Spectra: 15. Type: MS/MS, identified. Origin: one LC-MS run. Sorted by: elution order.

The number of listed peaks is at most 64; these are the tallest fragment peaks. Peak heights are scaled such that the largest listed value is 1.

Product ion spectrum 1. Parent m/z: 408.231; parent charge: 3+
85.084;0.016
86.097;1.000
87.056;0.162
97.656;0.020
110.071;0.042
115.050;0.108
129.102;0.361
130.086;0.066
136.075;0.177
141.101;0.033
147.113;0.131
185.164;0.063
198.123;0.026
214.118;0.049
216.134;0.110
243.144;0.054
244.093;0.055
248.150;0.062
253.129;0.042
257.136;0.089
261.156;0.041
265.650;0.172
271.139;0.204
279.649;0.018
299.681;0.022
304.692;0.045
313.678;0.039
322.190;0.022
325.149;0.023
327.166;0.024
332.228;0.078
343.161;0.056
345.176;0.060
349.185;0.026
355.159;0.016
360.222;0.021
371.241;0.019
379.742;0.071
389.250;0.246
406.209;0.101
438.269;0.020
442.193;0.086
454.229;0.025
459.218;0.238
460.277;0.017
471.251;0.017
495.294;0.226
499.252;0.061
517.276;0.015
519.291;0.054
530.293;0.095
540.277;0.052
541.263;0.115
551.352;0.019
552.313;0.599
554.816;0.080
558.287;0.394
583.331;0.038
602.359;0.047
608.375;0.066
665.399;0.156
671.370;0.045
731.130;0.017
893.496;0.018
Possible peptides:
1. SKENVLYK[+114.0429]K, high
Modifications: a diglycine remnant of ubiquitin on K8; Calculated mass: 1221.6717 Da
Identified fragments: 86.097 = imm(L/I), 87.056 = imm(N), 129.102 = y1-18, 130.086 = y1-17, 136.075 = imm(Y), 147.113 = y1, 198.123 = b2-18, 214.118 = internal NV, 216.134 = b2, 244.093 = internal EN, 279.649 = b5^2+, 325.149 = internal ENV-18, 327.166 = b3-18, 343.161 = internal ENV, 345.176 = b3, 371.241 = y2-18, 389.250 = y2, 406.209 = internal YK[+114.0429], 442.193 = b4-17, 459.218 = b4, 519.291 = internal LYK[+114.0429], 530.293 = a5, 540.277 = b5-18, 541.263 = b5-17, 552.313 = y3, 558.287 = b5, 665.399 = y4, 671.370 = b6

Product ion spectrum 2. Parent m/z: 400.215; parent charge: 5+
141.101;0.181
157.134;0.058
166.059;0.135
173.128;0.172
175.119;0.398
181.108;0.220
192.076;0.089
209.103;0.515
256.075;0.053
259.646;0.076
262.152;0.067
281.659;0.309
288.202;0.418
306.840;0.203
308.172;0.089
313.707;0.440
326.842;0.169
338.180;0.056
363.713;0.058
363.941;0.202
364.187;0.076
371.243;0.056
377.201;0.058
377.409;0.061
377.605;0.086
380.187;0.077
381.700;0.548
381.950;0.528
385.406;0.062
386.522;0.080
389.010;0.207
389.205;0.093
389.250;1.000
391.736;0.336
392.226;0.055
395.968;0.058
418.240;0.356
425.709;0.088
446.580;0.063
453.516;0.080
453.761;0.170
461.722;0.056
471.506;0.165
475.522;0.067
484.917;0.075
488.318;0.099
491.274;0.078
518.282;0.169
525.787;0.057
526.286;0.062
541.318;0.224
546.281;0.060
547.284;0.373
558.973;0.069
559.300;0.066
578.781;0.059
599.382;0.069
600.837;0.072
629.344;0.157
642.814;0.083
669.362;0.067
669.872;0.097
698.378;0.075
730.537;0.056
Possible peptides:
1. AHVTHHSRPEDK[+114.0429]VTLR, fairly high
Modifications: a diglycine remnant of ubiquitin on K12; Calculated mass: 1996.0351 Da
Identified fragments: 175.119 = y1, 181.108 = a2, 209.103 = b2, 288.202 = y2, 308.172 = b3, 338.180 = internal HVT, 371.243 = y3-18, 389.250 = y3, 488.318 = y4, 518.282 = a5, 546.281 = b5

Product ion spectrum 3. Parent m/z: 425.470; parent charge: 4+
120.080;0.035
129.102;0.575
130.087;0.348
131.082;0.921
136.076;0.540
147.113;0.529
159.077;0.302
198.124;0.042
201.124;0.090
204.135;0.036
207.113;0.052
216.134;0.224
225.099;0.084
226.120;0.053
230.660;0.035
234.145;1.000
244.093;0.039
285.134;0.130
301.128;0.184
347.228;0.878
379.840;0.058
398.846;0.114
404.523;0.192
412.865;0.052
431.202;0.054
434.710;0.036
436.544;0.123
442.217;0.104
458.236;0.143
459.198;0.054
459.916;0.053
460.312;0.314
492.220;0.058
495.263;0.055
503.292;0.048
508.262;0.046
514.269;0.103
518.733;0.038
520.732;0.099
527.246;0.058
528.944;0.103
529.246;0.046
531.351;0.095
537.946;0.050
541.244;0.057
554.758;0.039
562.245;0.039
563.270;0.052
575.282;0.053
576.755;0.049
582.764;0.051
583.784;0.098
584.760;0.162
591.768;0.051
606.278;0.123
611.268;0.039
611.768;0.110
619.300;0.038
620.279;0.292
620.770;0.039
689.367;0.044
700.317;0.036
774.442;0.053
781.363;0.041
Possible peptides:
1. SAYHSHK[+114.0429]DQALLSK, high
Modifications: a diglycine remnant of ubiquitin on K7; Calculated mass: 1697.8485 Da
Identified fragments: 129.102 = y1-18, 130.087 = y1-17, 131.082 = a2, 136.076 = imm(Y), 147.113 = y1, 159.077 = b2, 201.124 = internal LS, 216.134 = y2-18, 225.099 = internal HS, 230.660 = y4^2+, 234.145 = y2, 244.093 = internal DQ, 301.128 = internal YH, 347.228 = y3, 431.202 = a4, 459.198 = b4, 459.916 = y11^3+, 460.312 = y4, 514.269 = y12^3+, 520.732 = b8^2+, 531.351 = y5, 537.946 = y13^3+, 584.760 = b9^2+, 611.268 = b10-18^2+, 611.768 = b10-17^2+, 620.279 = b10^2+, 689.367 = y11^2+, 774.442 = y7

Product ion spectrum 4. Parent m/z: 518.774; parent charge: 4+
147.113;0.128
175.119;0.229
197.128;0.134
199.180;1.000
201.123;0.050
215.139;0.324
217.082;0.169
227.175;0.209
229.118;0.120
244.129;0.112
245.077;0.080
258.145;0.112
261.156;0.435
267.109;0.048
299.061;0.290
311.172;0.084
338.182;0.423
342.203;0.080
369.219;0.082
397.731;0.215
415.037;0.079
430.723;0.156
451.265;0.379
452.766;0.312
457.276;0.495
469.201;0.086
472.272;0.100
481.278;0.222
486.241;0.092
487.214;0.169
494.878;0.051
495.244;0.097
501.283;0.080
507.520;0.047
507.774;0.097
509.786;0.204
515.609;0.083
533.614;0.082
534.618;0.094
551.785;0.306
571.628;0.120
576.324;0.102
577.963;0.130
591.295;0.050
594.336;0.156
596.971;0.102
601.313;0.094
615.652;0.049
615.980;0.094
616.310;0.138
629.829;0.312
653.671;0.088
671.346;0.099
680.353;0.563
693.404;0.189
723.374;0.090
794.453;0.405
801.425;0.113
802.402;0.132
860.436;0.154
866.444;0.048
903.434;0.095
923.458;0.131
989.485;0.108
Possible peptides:
1. IIDEK[+114.0429]TGVIEHEHPVNK, high
Modifications: a diglycine remnant of ubiquitin on K5; Calculated mass: 2071.0698 Da
Identified fragments: 147.113 = y1, 197.128 = internal PV, 199.180 = a2, 201.123 = internal ID-28, 217.082 = internal DE-28, 227.175 = b2, 229.118 = internal ID, 244.129 = y2-17, 245.077 = internal DE, 258.145 = internal TGV, 261.156 = y2, 267.109 = internal EH, 311.172 = internal PVN, 342.203 = b3, 430.723 = y7^2+, 457.276 = y4, 469.201 = internal DEK[+114.0429]-18, 486.241 = y8-18^2+, 487.214 = internal DEK[+114.0429], 495.244 = y8^2+, 534.618 = y13^3+, 551.785 = y9^2+, 571.628 = b14^3+, 594.336 = y5, 601.313 = y10^2+, 615.980 = y15^3+, 616.310 = y15^3+ isotope, 629.829 = y11^2+, 653.671 = y16^3+, 671.346 = y12-18^2+, 680.353 = y12^2+, 723.374 = y6, 801.425 = y13^2+, 860.436 = y7, 923.458 = y15^2+, 989.485 = y8

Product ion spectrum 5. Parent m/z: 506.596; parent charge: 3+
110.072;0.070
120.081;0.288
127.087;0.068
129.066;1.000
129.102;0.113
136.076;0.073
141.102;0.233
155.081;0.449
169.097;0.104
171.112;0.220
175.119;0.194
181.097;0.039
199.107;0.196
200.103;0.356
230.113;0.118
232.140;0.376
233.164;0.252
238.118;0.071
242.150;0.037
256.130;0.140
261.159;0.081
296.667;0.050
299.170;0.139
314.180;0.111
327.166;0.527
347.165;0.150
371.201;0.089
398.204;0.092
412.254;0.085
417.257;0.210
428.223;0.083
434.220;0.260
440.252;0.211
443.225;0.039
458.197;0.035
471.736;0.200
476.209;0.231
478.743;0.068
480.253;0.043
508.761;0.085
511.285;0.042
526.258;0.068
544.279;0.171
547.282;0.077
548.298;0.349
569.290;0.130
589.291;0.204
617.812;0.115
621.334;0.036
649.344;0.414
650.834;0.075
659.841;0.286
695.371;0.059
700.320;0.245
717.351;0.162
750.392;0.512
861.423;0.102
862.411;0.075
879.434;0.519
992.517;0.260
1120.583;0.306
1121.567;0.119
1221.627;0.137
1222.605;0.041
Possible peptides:
1. GAAPTGAIETTMK[+114.0429]R, high
Modifications: a diglycine remnant of ubiquitin on K13; Calculated mass: 1516.7668 Da
Identified fragments: 129.066 = b2, 141.102 = internal AP-28, 169.097 = internal AP, 171.112 = internal PT-28, 175.119 = y1, 181.097 = internal PT-18, 199.107 = internal PT, 200.103 = b3, 230.113 = internal TGA, 238.118 = internal PTG-18, 242.150 = internal GAI, 256.130 = internal PTG, 327.166 = internal APTG, 398.204 = b5, 417.257 = y2, 440.252 = internal PTGAI, 526.258 = b7, 548.298 = y3, 569.290 = internal PTGAIE, 621.334 = b8-18, 649.344 = y4, 650.834 = y11-18^2+, 659.841 = y11^2+, 750.392 = y5, 861.423 = y6-18, 862.411 = y6-17, 879.434 = y6, 992.517 = y7, 1120.583 = y9, 1221.627 = y10

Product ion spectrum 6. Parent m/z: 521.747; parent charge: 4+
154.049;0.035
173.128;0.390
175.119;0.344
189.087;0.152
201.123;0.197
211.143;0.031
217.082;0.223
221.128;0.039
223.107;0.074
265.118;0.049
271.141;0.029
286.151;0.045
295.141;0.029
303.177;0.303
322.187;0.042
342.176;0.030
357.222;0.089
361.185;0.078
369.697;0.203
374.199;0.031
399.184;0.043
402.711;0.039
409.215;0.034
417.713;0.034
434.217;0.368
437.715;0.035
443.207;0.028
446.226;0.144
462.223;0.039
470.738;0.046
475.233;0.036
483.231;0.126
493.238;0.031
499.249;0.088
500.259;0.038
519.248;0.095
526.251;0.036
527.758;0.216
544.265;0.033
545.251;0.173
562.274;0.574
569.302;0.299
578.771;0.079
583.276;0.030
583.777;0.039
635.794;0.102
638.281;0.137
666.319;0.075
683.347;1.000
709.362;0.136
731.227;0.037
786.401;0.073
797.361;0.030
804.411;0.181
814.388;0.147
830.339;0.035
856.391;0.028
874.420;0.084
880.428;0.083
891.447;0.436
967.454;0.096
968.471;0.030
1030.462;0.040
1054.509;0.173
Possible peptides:
1. SIRPDNMSEYSK[+114.0429]QMQR, high
Modifications: a diglycine remnant of ubiquitin on K12; Calculated mass: 2082.9575 Da
Identified fragments: 173.128 = a2, 175.119 = y1, 189.087 = internal SE-28, 201.123 = b2, 217.082 = internal SE, 286.151 = y2-17, 303.177 = y2, 342.176 = b6^2+, 357.222 = b3, 399.184 = b7-17^2+, 402.711 = y5^2+, 434.217 = y3, 437.715 = y6-17^2+, 446.226 = y6^2+, 475.233 = internal YSK[+114.0429]-18, 483.231 = internal RPDN, 493.238 = internal YSK[+114.0429], 519.248 = y7-17^2+, 527.758 = y7^2+, 544.265 = y4-18, 545.251 = y4-17, 562.274 = y4, 569.302 = b5, 583.276 = y8-18^2+, 583.777 = y8-18^2+ isotope, 635.794 = y9^2+, 666.319 = y15^3+, 683.347 = b6, 797.361 = b7-17, 804.411 = y5, 814.388 = b7, 874.420 = y6-17, 891.447 = y6, 1030.462 = b9, 1054.509 = y7

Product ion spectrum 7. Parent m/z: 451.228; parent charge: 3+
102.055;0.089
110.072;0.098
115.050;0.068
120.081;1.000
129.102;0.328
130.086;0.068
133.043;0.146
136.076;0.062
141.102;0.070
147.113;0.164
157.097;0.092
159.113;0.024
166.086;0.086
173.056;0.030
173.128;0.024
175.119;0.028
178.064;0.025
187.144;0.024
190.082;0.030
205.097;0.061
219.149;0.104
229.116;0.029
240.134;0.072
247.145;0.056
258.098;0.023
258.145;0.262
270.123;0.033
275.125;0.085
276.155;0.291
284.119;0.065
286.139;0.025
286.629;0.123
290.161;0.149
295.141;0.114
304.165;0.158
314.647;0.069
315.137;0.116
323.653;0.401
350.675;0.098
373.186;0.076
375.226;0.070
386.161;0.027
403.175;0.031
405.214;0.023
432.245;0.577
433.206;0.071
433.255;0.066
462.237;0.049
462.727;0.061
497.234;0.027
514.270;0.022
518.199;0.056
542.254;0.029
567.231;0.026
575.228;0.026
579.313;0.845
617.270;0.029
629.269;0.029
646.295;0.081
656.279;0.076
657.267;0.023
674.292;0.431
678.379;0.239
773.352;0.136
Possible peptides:
1. C[+57.0215]K[+114.0429]DGVVFGVEK, high
Modifications: carbamidomethylation on C1 and a diglycine remnant of ubiquitin on K2; Calculated mass: 1350.6602 Da
Identified fragments: 102.055 = imm(E), 120.081 = imm(F), 129.102 = y1-18, 130.086 = y1-17, 133.043 = a1, 147.113 = y1, 157.097 = internal GV, 173.056 = internal DG, 205.097 = internal FG, 219.149 = internal VF-28, 229.116 = internal VE, 247.145 = internal VF, 258.145 = y2-18, 276.155 = y2, 286.139 = internal GVE, 290.161 = y5^2+, 304.165 = internal VFG, 375.226 = y3, 403.175 = b2, 432.245 = y4, 433.206 = internal FGVE, 518.199 = b3, 575.228 = b4, 579.313 = y5, 646.295 = a5, 656.279 = b5-18, 657.267 = b5-17, 674.292 = b5, 678.379 = y6, 773.352 = b6

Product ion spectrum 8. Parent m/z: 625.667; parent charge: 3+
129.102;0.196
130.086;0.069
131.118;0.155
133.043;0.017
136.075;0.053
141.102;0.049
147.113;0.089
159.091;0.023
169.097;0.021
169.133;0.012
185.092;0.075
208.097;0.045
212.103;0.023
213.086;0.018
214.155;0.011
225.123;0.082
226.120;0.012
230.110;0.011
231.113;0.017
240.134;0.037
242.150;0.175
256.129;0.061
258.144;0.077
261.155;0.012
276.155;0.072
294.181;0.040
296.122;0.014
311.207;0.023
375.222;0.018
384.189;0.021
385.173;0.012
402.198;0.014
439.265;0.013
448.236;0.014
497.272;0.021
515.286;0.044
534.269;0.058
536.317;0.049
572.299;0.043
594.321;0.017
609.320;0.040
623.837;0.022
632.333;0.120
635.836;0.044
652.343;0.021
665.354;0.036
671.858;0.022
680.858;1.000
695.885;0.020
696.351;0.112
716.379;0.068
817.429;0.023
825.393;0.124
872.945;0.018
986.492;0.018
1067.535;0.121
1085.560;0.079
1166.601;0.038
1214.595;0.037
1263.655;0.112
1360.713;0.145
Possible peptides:
1. IQTTAPPVK[+114.0429]ESSFVEK, high
Modifications: a diglycine remnant of ubiquitin on K9; Calculated mass: 1873.9785 Da
Identified fragments: 129.102 = y1-18, 130.086 = y1-17, 141.102 = internal AP-28, 147.113 = y1, 169.097 = internal AP, 214.155 = a2, 225.123 = b2-17, 242.150 = b2, 258.144 = y2-18, 276.155 = y2, 294.181 = internal PPV, 375.222 = y3, 402.198 = internal QTTA, 439.265 = internal PVK[+114.0429], 497.272 = b5-18, 515.286 = b5, 534.269 = y8^2+, 536.317 = internal PPVK[+114.0429], 594.321 = b6-18, 609.320 = y5, 632.333 = y10^2+, 671.858 = y11-18^2+, 680.858 = y11^2+, 696.351 = y6, 716.379 = y12^2+, 817.429 = y14^2+, 825.393 = y7, 872.945 = y15-17^2+, 1067.535 = y8, 1166.601 = y9, 1263.655 = y10, 1360.713 = y11

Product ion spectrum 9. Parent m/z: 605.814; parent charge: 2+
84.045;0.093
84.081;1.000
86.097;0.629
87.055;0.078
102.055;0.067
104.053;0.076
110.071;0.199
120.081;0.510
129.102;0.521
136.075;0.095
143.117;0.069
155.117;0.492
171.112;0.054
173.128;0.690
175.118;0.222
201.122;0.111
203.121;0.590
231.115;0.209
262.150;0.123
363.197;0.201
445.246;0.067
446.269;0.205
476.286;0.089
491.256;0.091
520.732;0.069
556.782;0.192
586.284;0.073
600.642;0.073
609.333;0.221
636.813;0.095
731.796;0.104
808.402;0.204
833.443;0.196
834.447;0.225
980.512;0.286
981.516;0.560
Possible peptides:
1. VMFDK[+114.0429]ITSR, high
Modifications: a diglycine remnant of ubiquitin on K5; Calculated mass: 1209.6176 Da
Identified fragments: 86.097 = imm(L/I), 104.053 = imm(M), 120.081 = imm(F), 175.118 = y1, 203.121 = a2, 231.115 = b2, 262.150 = y2, 363.197 = y3, 476.286 = y4, 833.443 = y6, 980.512 = y7

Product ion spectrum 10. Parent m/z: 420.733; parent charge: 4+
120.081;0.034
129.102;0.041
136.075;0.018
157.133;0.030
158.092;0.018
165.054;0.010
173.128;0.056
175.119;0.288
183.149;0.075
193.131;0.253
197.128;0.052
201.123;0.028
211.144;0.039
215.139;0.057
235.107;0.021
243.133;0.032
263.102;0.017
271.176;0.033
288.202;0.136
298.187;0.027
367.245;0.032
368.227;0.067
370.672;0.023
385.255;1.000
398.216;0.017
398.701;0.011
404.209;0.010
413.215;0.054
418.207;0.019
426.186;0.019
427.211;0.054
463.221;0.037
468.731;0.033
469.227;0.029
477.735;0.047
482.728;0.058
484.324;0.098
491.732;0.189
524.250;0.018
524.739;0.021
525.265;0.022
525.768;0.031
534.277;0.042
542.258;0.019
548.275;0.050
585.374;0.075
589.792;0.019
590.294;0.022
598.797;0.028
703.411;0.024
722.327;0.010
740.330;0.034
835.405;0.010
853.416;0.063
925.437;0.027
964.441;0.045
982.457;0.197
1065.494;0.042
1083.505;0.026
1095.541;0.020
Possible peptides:
1. SGK[+114.0429]HTDLEITVPIR, high
Modifications: a diglycine remnant of ubiquitin on K3; Calculated mass: 1678.9002 Da
Identified fragments: 158.092 = y1-17, 173.128 = internal TV-28, 175.119 = y1, 183.149 = internal PI-28, 193.131 = y3^2+, 197.128 = internal VP, 201.123 = internal TV, 211.144 = internal PI, 215.139 = internal IT, 243.133 = internal LE, 271.176 = y2-17, 288.202 = y2, 367.245 = y3-18, 368.227 = y3-17, 370.672 = b6^2+, 385.255 = y3, 418.207 = b7-18^2+, 427.211 = b7^2+, 482.728 = b8-18^2+, 484.324 = y4, 491.732 = b8^2+, 548.275 = b9^2+, 585.374 = y5, 589.792 = b10-18^2+, 590.294 = b10-18^2+ isotope, 598.797 = b10^2+, 722.327 = b6-18, 740.330 = b6, 835.405 = b7-18, 853.416 = b7, 964.441 = b8-18, 982.457 = b8, 1095.541 = b9

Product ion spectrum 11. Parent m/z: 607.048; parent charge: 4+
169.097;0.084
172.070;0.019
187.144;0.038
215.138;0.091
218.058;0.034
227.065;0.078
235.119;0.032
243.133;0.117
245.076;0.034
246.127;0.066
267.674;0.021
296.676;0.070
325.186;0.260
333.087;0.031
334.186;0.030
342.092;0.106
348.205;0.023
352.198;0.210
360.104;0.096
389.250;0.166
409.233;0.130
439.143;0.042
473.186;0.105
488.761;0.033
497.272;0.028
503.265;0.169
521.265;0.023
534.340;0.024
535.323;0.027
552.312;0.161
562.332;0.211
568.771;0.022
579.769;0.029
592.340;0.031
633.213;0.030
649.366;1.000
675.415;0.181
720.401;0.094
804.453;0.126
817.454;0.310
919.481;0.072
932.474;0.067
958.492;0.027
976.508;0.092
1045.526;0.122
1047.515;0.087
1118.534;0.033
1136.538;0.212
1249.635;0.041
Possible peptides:
1. TLHPLLEDGC[+57.0215]IEDDPAPYK[+114.0429]K, high
Modifications: carbamidomethylation on C10 and a diglycine remnant of ubiquitin on K19; Calculated mass: 2424.1631 Da
Identified fragments: 169.097 = internal PA, 187.144 = a2, 215.138 = b2, 218.058 = internal GC[+57.0215], 227.065 = internal ED-18, 235.119 = internal HP, 243.133 = internal LE, 245.076 = internal ED, 325.186 = y4^2+, 333.087 = internal DGC[+57.0215], 334.186 = b3-18, 342.092 = internal EDD-18, 352.198 = b3, 360.104 = internal EDD, 389.250 = y2, 409.233 = y6^2+, 473.186 = internal IEDD, 488.761 = b9^2+, 534.340 = a5, 552.312 = y3, 562.332 = b5, 568.771 = b10^2+, 579.769 = y9-18^2+, 649.366 = y4, 675.415 = b6, 720.401 = y5, 804.453 = b7, 817.454 = y6, 919.481 = b8, 932.474 = y7, 958.492 = b9-18, 976.508 = b9, 1047.515 = y8, 1118.534 = b10-18, 1136.538 = b10, 1249.635 = b11

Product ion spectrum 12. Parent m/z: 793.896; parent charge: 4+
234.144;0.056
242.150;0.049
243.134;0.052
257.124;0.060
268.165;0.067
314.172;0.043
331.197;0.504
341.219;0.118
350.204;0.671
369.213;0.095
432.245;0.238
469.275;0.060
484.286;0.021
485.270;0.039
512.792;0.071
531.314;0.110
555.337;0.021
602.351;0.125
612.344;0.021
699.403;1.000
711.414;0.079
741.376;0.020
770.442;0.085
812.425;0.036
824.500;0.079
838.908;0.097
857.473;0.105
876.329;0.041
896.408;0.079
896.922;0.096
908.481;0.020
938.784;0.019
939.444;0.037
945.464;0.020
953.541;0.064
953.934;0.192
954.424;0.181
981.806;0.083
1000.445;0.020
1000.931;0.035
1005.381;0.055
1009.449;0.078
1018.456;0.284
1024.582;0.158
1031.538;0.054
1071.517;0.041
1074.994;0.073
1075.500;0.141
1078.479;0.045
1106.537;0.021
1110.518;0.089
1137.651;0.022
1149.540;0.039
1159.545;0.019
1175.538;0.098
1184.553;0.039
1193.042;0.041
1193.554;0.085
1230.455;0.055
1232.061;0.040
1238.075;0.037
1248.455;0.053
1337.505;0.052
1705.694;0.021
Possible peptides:
1. VLQQK[+114.0429]LEAIEDDSGRETDSSSAPAVTPSK, high
Modifications: a diglycine remnant of ubiquitin on K5; Calculated mass: 3171.5531 Da
Identified fragments: 234.144 = y2, 242.150 = internal LQ, 243.134 = internal LE, 257.124 = internal QQ, 268.165 = internal PAV, 314.172 = y3-17, 331.197 = y3, 341.219 = b3, 350.204 = y7^2+, 369.213 = internal PAVT, 432.245 = y4, 469.275 = b4, 484.286 = internal QK[+114.0429]L, 485.270 = internal K[+114.0429]LE, 512.792 = b8^2+, 531.314 = y5, 602.351 = y6, 612.344 = internal LQQK[+114.0429], 699.403 = y7, 711.414 = b5, 770.442 = y8, 824.500 = b6, 838.908 = y17^2+, 857.473 = y9, 953.541 = b7, 953.934 = y19^2+, 1009.449 = y20-18^2+, 1018.456 = y20^2+, 1024.582 = b8, 1031.538 = y11, 1071.517 = b18^2+, 1074.994 = y21^2+, 1075.500 = y21^2+ isotope, 1110.518 = y22^2+, 1137.651 = b9, 1149.540 = b20-18^2+, 1193.554 = b21-17^2+

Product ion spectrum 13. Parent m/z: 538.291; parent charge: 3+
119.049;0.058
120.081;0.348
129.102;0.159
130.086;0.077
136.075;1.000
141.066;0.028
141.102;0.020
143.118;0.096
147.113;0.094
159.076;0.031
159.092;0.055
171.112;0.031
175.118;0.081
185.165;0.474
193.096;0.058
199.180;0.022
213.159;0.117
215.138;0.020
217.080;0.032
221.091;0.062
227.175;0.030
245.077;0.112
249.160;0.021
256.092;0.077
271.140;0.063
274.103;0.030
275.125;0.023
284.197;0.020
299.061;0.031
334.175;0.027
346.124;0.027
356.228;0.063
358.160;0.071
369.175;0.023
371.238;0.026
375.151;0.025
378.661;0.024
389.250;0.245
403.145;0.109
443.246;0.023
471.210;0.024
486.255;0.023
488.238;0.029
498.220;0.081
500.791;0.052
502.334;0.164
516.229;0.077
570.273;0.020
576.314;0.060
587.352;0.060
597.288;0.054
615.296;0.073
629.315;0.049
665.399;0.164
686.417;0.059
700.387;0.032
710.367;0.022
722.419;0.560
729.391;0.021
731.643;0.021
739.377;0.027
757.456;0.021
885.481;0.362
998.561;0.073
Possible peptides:
1. VLGTDELYGYLK[+114.0429]K, high
Modifications: a diglycine remnant of ubiquitin on K12; Calculated mass: 1611.8508 Da
Identified fragments: 129.102 = y1-18, 130.086 = y1-17, 136.075 = imm(Y), 141.066 = internal GT-18, 143.118 = internal LG-28, 147.113 = y1, 159.076 = internal GT, 171.112 = internal LG, 185.165 = a2, 193.096 = internal YG-28, 213.159 = b2, 217.080 = internal TD, 221.091 = internal YG, 245.077 = internal DE, 256.092 = internal GTD-18, 274.103 = internal GTD, 334.175 = internal LYG, 346.124 = internal TDE, 356.228 = internal LK[+114.0429], 358.160 = internal DEL, 371.238 = y2-18, 389.250 = y2, 403.145 = internal GTDE, 443.246 = y6^2+, 486.255 = b5, 502.334 = y3, 576.314 = internal GYLK[+114.0429], 597.288 = b6-18, 615.296 = b6, 665.399 = y4, 710.367 = b7-18, 722.419 = y5, 885.481 = y6, 998.561 = y7

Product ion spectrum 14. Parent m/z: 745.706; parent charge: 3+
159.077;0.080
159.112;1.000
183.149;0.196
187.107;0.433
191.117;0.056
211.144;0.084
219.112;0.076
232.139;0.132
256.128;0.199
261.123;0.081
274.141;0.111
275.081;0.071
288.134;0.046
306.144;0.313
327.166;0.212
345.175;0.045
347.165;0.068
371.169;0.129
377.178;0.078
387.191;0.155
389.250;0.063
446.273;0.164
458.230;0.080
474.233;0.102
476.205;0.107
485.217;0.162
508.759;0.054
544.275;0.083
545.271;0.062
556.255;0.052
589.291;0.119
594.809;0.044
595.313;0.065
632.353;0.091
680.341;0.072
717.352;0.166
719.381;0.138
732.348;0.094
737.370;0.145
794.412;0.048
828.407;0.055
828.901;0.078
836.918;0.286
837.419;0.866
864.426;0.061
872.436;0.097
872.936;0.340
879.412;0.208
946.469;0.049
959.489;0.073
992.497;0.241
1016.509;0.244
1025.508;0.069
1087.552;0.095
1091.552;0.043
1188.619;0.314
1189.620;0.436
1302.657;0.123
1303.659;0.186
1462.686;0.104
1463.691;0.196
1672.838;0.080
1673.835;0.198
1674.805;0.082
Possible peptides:
1. SVSAFAPIC[+57.0215]NPVLC[+57.0215]SWGK[+114.0429]K, high
Modifications: carbamidomethylation on C9, carbamidomethylation on C14 and a diglycine remnant of ubiquitin on K18; Calculated mass: 2234.0976 Da
Identified fragments: 159.077 = internal SA, 159.112 = a2, 183.149 = internal PI-28, 187.107 = b2, 191.117 = internal AF-28, 211.144 = internal PI, 219.112 = internal AF, 256.128 = b3-18, 274.141 = b3, 275.081 = internal C[+57.0215]N, 288.134 = internal SAF-18, 306.144 = internal SAF, 327.166 = b4-18, 345.175 = b4, 377.178 = internal SAFA, 389.250 = y2, 446.273 = y3, 474.233 = b5-18, 485.217 = internal PIC[+57.0215]N, 545.271 = b6-18, 594.809 = y9^2+, 632.353 = y4, 719.381 = y5, 828.407 = y13-17^2+, 836.918 = y13^2+, 872.436 = y14^2+, 879.412 = y6, 992.497 = y7, 1091.552 = y8, 1188.619 = y9, 1189.620 = y9 isotope, 1302.657 = y10, 1303.659 = y10 isotope, 1462.686 = y11, 1672.838 = y13

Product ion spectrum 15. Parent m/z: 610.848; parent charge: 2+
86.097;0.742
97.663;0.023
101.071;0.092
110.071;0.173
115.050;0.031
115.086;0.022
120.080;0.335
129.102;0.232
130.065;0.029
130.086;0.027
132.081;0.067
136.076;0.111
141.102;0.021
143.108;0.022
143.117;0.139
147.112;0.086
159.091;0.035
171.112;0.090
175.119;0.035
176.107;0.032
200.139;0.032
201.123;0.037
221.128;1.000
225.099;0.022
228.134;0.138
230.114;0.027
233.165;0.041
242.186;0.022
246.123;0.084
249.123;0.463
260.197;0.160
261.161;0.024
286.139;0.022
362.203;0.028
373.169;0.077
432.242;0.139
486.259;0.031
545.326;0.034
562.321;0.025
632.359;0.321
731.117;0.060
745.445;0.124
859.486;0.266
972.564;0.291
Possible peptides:
1. TFLNISLGDIK, high
Modifications: none; Calculated mass: 1219.6812 Da
Identified fragments: 86.097 = imm(L/I), 120.080 = imm(F), 129.102 = y1-18, 130.086 = y1-17, 143.117 = internal LG-28, 147.112 = y1, 171.112 = internal LG, 200.139 = internal LN-28, 201.123 = internal IS, 221.128 = a2, 228.134 = internal LN, 233.165 = internal FL-28, 242.186 = y2-18, 249.123 = b2, 260.197 = y2, 261.161 = internal FL, 286.139 = internal LGD, 362.203 = b3, 373.169 = internal SLGD, 432.242 = y4, 545.326 = y5, 632.359 = y6, 745.445 = y7, 859.486 = y8, 972.564 = y9

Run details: Source species: Mus musculus. Recorded for this sample: material: macrophages; treatment: lipopolysaccharide; extract: K-ε-GG ubiquitin remnant peptide enrichment. The protease here was trypsin. Setup: Q Exactive, HCD.